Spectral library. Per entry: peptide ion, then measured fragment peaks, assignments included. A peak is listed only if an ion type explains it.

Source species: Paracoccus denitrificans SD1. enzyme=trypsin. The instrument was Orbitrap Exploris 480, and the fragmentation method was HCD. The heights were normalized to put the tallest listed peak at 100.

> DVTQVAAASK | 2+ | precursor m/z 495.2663
72.0815, 21 <imm V>
74.0607, 13 <imm T>
84.0450, 4 <imm Q-NH3>
84.0814, 14 <imm K-NH3>
88.0401, 3 <a1>
101.0714, 9 <imm Q>
129.1024, 25 <y1-H2O>
130.0865, 3 <y1-NH3>
147.1124, 6 <y1>
173.1282, 8 <int VT-CO>
187.1077, 100 <a2>
201.1239, 4 <int VT>
212.1028, 4 <int TQ-H2O>
215.1022, 36 <b2>
216.1336, 3 <y2-H2O>
230.1136, 27 <int TQ>
234.1454, 8 <y2>
298.1388, 4 <b3-H2O>
305.1819, 12 <y3>
316.1506, 3 <b3>
329.1816, 2 <y7-NH3²⁺>
376.2191, 11 <y4>
379.7094, 2 <y8-NH3²⁺>
388.2186, 3 <y8²⁺>
400.2184, 3 <int TQVA>
447.2562, 22 <y5>
486.2587, 7 <prec-H2O²⁺>
546.3236, 33 <y6>
657.3550, 12 <y7-NH3>
674.3814, 12 <y7>
775.4311, 36 <y8>
Confidence in the match: 0.99

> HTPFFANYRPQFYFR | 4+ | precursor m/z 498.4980
158.0928, 3 <y1-NH3>
175.1194, 22 <y1>
211.1199, 4 <a2>
239.1134, 47 <b2>
245.1278, 2 <int PF>
305.1598, 2 <y2-NH3>
318.1551, 3 <b3-H2O>
322.1881, 4 <y2>
336.1643, 2 <b3>
392.1961, 3 <int PFF>
429.2199, 4 <y6²⁺>
455.2406, 8 <a4>
465.2222, 13 <b4-H2O>
483.2338, 61 <b4>
485.2491, 8 <y3>
507.2690, 4 <y7²⁺>
588.7999, 32 <y8²⁺>
612.2983, 17 <b5-H2O>
630.2994, 14 <b5>
632.3198, 3 <y4>
637.3083, 11 <y9-NH3²⁺>
645.8218, 100 <y9²⁺>
672.8276, 19 <y10-NH3²⁺>
681.3400, 77 <y10²⁺>
683.3362, 3 <b6-H2O>
746.3608, 8 <y11-NH3²⁺>
754.8722, 16 <y11²⁺>
857.4328, 26 <y6>
Confidence in the match: 0.99

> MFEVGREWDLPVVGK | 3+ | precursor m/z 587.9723
129.1023, 28 <y1-H2O>
130.0863, 14 <y1-NH3>
147.1129, 26 <y1>
159.0919, 6 <imm W>
169.1341, 7 <int PV-CO>
186.1235, 5 <y2-H2O>
197.1279, 11 <int PV>
204.1344, 47 <y2>
249.1233, 5 <int FE-CO>
251.1212, 100 <a2>
277.1196, 13 <int FE>
279.1148, 20 <b2>
303.2025, 44 <y3>
408.1609, 6 <b3>
499.3215, 24 <y5>
612.4056, 16 <y6>
628.3428, 7 <y11²⁺>
677.8790, 28 <y12²⁺>
733.3975, 5 <y13-H2O²⁺>
742.3978, 68 <y13²⁺>
815.9315, 30 <y14²⁺>
Confidence in the match: 0.99

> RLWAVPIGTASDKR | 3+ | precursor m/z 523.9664
131.0814, 7 <int GT-CO>
159.0765, 7 <int GT>
175.1189, 20 <y1>
183.1491, 26 <int PI-CO>
211.1436, 8 <int PI>
268.1656, 6 <int AVP>
288.6587, 4 <y5²⁺>
303.2137, 34 <y2>
313.6913, 5 <b5²⁺>
339.1820, 4 <y6²⁺>
362.2180, 7 <b6²⁺>
367.6926, 6 <y7²⁺>
463.7586, 6 <y9-H2O²⁺>
472.7618, 18 <y9²⁺>
499.3153, 5 <a4>
505.2733, 8 <y4>
527.3087, 49 <b4>
576.3094, 12 <y5>
598.3821, 28 <a5>
626.3768, 100 <b5>
677.3568, 10 <y6>
716.3669, 8 <y7-H2O>
717.3571, 3 <y7-NH3>
734.3782, 69 <y7>
808.5183, 4 <a7>
829.4525, 3 <y8-H2O>
836.5157, 6 <b7>
847.4616, 16 <y8>
893.5350, 6 <b8>
926.5023, 4 <y9-H2O>
944.5159, 20 <y9>
Confidence in the match: 0.99

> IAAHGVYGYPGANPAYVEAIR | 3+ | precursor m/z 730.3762
155.0815, 17 <int PG>
169.0971, 10 <int PA>
175.1189, 11 <y1>
201.1233, 4 <int VE-CO>
212.1032, 3 <int NP>
226.1185, 15 <int PGA>
229.1181, 6 <int VE>
332.1608, 4 <int PAY>
340.1612, 35 <int PGAN>
359.2403, 9 <y3>
393.2234, 6 <b4>
450.2460, 8 <b5>
459.7552, 30 <y8²⁺>
466.7339, 3 <b9²⁺>
488.2818, 16 <y4>
516.7797, 3 <y9²⁺>
521.3221, 6 <a6>
543.7695, 4 <b11²⁺>
549.3138, 19 <b6>
587.3514, 25 <y5>
629.3323, 23 <y12²⁺>
636.3123, 3 <b13²⁺>
684.8416, 3 <b14²⁺>
712.3759, 12 <b7>
720.3542, 3 <b15²⁺>
750.4139, 53 <y6>
769.3979, 24 <b8>
821.4516, 28 <y7>
904.4672, 21 <a9>
918.5034, 100 <y8>
932.4618, 79 <b9>
1015.5294, 3 <y9-NH3>
1032.5487, 19 <y9>
1086.5392, 11 <b11>
1103.5758, 5 <y10>
1143.5864, 3 <y11-NH3>
1157.5720, 11 <b12>
1160.6012, 10 <y11>
1257.6580, 8 <y12>
1271.6191, 16 <b13>
Confidence in the match: 0.99

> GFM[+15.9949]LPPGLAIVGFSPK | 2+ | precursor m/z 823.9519
120.0817, 2 <imm F>
177.1024, 3 <a2>
205.0973, 9 <b2>
226.1551, 1 <y2-H2O>
233.1315, 9 <int M[+15.9949]L-CO>
244.1656, 6 <y2>
252.1331, 1 <int PPG>
261.1264, 4 <int M[+15.9949]L>
288.1335, 4 <b3-CH4SO>
331.1977, 4 <y3>
334.1197, 1 <b3-H2O>
339.2028, 2 <int PGLA>
352.1323, 66 <b3>
365.2172, 2 <int LPPG>
401.2188, 1 <b4-CH4SO>
436.2554, 3 <int PPGLA>
437.2203, 5 <a4>
465.2163, 4 <b4>
498.2730, 3 <b5-CH4SO>
534.2715, 4 <a5>
535.2861, 7 <y5>
543.3203, 6 <y11²⁺>
549.3403, 5 <int PPGLAI>
562.2670, 4 <b5>
582.8420, 2 <y12-H2O²⁺>
591.8474, 69 <y12²⁺>
634.3539, 6 <y6>
747.4367, 3 <y7>
818.4786, 5 <y8>
829.4246, 1 <b8>
931.5604, 2 <y9>
988.5826, 6 <y10>
1085.6348, 23 <y11>
1164.6683, 4 <y12-H2O>
1182.6879, 100 <y12>
1295.7739, 9 <y13>
Confidence in the match: 0.99